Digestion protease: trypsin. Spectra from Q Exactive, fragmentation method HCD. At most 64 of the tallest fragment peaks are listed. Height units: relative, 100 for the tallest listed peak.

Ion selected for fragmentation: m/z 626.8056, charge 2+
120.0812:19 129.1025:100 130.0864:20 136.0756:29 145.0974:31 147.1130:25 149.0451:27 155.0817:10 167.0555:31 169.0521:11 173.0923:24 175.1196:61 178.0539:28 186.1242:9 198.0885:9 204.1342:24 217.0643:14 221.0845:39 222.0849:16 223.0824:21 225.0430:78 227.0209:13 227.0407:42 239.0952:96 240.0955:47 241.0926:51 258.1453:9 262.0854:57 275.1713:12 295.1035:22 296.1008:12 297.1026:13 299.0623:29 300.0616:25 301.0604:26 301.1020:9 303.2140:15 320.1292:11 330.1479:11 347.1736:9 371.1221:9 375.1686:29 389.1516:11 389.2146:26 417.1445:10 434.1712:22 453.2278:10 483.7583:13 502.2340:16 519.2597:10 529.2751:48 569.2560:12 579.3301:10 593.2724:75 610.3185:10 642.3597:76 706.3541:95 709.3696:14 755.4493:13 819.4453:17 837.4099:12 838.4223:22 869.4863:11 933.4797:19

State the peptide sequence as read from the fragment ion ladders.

The precursor appears at m/z 626.8056 with charge 2+; its neutral mass is 1251.597 Da.

The y-ion series, read from the C-terminus, with a start of 19.018 (water plus a proton):
y1 147.1130: +128.0952 = K
y2 204.1342: +57.0212 = G
y3 275.1713: +71.0371 = A
y4 389.2146: +114.0433 = N
y6 593.2724: +204.0578 = a gap (could be G + M(+15.99), in either order)
y7 706.3541: +113.0817 = L/I
y8 819.4453: +113.0912 = L/I
y9 933.4797: +114.0344 = N
Delta (MH+ - last y): 319.12 = residues not identified by this step

Beginning at a proton (1.007), read the b ions from the N-terminus:
b2 173.0923: +172.0850 = a gap (could be A + T, in either order)
b3 320.1292: +147.0369 = M(+15.99)
b4 434.1712: +114.0420 = N

From these steps alone: {172.0850}M(ox)NLL{204.0578}NAGK. Each L may be isoleucine.

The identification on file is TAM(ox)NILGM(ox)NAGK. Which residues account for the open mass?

TA accounts for the 172.0850 gap (calc. 172.085).
GM(ox) accounts for the 204.0578 gap (calc. 204.057).
Calculated mass 1251.595 Da; observed 1251.597 Da.

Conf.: 0.99
What each peak is: 147.1130 = y1, 204.1342 = y2, 275.1713 = y3, 389.2146 = y4, 593.2724 = y6, 706.3541 = y7, 819.4453 = y8, 933.4797 = y9, 173.0923 = b2, 320.1292 = b3, 434.1712 = b4, 129.1025 = y1-H2O, 130.0864 = y1-NH3, 186.1242 = y2-H2O, 258.1453 = y3-NH3, 529.2751 = y6-CH4SO, 642.3597 = y7-CH4SO, 869.4863 = y9-CH4SO, 155.0817 = b2-H2O, 417.1445 = b4-NH3, 145.0974 = a2, 375.1686 = internal M(ox)NI